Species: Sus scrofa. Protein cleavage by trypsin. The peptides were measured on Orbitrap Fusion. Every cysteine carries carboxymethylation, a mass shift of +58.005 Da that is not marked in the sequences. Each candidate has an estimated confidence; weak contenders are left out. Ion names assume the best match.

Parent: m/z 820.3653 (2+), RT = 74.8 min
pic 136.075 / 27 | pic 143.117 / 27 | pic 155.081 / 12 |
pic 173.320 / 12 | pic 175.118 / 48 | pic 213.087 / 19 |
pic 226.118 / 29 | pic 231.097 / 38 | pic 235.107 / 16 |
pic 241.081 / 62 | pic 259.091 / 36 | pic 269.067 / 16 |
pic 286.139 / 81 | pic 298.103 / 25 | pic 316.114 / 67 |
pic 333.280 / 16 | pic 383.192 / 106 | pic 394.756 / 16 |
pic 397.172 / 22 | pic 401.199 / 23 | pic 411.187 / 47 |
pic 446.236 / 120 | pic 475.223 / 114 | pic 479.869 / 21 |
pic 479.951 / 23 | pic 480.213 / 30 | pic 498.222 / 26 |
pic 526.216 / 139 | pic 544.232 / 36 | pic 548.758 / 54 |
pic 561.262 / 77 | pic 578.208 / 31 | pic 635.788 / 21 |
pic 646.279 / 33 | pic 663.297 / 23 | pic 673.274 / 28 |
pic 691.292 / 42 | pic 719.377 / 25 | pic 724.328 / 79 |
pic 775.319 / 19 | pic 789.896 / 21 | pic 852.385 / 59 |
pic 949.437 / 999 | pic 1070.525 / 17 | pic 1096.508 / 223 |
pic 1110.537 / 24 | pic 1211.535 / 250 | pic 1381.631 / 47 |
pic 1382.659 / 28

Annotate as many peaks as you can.
175.118  y1
446.236  y4
561.262  y5
724.328  y6
852.385  y7
949.437  y8
475.223  y8^2
1096.508  y9
548.758  y9^2
1211.535  y10
1381.631  y12
259.091  b2
316.114  b3
544.232  b5
691.292  b6
241.081  b2-18
298.103  b3-18
411.187  b4-18
526.216  b5-18
231.097  a2
663.297  a6
226.118  internal PQ
286.139  internal GLD
136.075  Y immonium

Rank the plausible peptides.
EEGLDFPQYDGVDR [99%]

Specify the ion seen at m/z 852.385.
Ion: y7. m/z: 852.385. Corresponds to the last 7 residues (QYDGVDR), charge 1+.